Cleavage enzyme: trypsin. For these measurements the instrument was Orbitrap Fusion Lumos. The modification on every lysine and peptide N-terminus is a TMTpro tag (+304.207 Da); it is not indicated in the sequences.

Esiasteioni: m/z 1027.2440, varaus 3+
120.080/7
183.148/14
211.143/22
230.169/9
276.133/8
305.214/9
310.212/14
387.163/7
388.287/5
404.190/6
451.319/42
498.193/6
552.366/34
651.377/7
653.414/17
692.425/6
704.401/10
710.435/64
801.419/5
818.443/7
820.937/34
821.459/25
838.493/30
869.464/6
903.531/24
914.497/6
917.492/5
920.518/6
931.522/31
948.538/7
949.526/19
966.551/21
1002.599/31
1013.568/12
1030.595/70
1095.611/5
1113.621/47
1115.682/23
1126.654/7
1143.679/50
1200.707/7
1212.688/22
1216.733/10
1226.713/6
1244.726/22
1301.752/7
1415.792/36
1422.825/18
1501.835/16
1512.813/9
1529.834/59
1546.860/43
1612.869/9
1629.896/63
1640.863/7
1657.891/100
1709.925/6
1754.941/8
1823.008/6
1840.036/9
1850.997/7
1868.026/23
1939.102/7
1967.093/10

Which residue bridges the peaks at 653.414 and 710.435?
Gap 57.021: glycine (G), residue mass 57.021.

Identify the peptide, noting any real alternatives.
RNENLVITGNNQPIVFQQGTTK [99%]

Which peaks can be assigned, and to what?
120.080: immonium F, 183.148: int. PI-CO, 211.143: int. PI, 276.133: int. FQ, 305.214: whole tag, 310.212: int. PIV, 387.163: int. TGNN, 404.190: int. FQQ, 451.319: y1, 552.366: y2, 651.377: b9++, 653.414: y3, 692.425: y4-H2O, 704.401: b3, 710.435: y4, 801.419: b4-NH3, 818.443: b4, 820.937: b12-NH3++, 821.459: y5-NH3, 838.493: y5, 869.464: b13-NH3++, 903.531: a5, 914.497: b5-NH3, 931.522: b5, 948.538: y6-H2O, 949.526: y6-NH3, 966.551: y6, 1002.599: a6, 1013.568: b6-NH3, 1030.595: b6, 1095.611: y7-H2O, 1113.621: y7, 1115.682: a7, 1126.654: b7-NH3, 1143.679: b7, 1212.688: y8, 1216.733: a8, 1226.713: b8-H2O, 1244.726: b8, 1301.752: b9, 1415.792: b10, 1422.825: y10, 1501.835: a11, 1512.813: b11-NH3, 1529.834: b11, 1629.896: a12, 1640.863: b12-NH3, 1657.891: b12, 1754.941: b13, 1840.036: a14, 1850.997: b14-NH3, 1868.026: b14, 1939.102: a15, 1967.093: b15

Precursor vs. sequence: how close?
Calculation gives m/z 1027.2430, hence an error of +1.0 ppm.

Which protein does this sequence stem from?
Beta-sarcoglycan (Sgcb, P82349), residues 133 to 154.

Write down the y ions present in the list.
y1, y2, y3, y4, y5, y6, y7, y8 and y10.